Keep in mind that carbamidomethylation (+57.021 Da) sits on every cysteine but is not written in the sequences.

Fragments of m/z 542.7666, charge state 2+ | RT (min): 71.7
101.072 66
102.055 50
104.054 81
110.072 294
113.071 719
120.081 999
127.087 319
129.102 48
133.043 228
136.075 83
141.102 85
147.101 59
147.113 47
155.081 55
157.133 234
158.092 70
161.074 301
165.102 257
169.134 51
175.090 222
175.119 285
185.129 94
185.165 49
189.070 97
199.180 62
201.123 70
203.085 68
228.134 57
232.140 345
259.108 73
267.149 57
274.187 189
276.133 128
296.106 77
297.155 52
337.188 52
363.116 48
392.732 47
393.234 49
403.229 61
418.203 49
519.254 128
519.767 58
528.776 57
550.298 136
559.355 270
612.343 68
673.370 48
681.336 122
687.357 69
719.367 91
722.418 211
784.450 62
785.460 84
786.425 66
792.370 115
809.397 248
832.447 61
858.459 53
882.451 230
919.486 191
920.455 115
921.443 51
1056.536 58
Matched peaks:
175.119,y1 +R
274.187,y2 +V
403.229,y3 +E
550.298,y4 +F
681.336,y5 +M
809.397,y6 +Q
276.133,b2 +FQ
158.092,y1-NH3
792.370,y6-NH3
259.108,b2-NH3
101.072,Q immonium
102.055,E immonium
104.054,M immonium
120.081,F immonium
Putative peptide: FQQMFEVR
Est. probability: 0.99
Error: +1.4 ppm
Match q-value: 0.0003
Protein: Dynein gamma chain, flagellar outer arm (ODA2, Q39575)
Position in protein: 1210-1217
Order taken from the database: F1-Q2

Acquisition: Biological source: Chlamydomonas reinhardtii. Experimental condition: strain: 21gr (CC-1690, mt+); genotype: wild type; material: cilia. Protein cleavage by trypsin. Which instrument and fragmentation? Q Exactive HF and HCD.